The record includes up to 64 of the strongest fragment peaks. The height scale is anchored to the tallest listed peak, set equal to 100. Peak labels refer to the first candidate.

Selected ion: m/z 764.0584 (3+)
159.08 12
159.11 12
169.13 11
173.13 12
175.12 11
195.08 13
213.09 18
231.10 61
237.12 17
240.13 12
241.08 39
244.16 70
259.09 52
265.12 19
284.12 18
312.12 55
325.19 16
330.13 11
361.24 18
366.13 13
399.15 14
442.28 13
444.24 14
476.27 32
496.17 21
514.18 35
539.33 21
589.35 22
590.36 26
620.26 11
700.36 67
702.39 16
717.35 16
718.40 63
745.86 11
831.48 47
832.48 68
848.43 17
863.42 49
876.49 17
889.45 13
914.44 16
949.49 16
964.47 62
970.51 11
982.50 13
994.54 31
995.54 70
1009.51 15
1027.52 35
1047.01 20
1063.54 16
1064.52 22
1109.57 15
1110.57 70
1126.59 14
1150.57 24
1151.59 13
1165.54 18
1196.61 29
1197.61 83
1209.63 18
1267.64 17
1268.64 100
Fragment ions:
- y2, 244.16
- y7, 700.36
- y8, 863.42
- y9, 964.47
- y10, 1063.54
- y11, 1150.57
- b2, 265.12
- b10, 1027.52
- b10-H2O, 1009.51
- b12-H2O, 1209.63
- a2, 237.12
- int PVQ, 325.19
Peptide: YTPVQQGPVGISVTYGGDNIPK
How sure: fairly confident, 90%
Mods: none
Elemental formula: C103H160N26O33
Mass error: -4.7 ppm
Explained intensity: 23%
Bonds covered: 8 of 21
Neutral mass: 2289.153 Da
Residues whose order the peaks leave open: Y1-T2, P3-G10, G16-I20, P21-K22
Likely interfering peptide: EEASDYLELDTIK, charge 2, m/z 763.36; its peaks: b2 259.09, b3 330.13, y3 361.24, y4 476.27, y5 589.35, y6 718.40, y7 831.48, y8 994.54, y9 1109.57, y11 1267.64

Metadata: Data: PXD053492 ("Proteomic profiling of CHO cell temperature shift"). Sample origin: Cricetulus griseus. Experimental condition: strain: CHO-K1 (monoclonal antibody producing); material: cells; medium: SFM-II; treatment: temperature shift to 31 °C. Cleavage enzyme: trypsin. Instrument: Orbitrap Eclipse, HCD.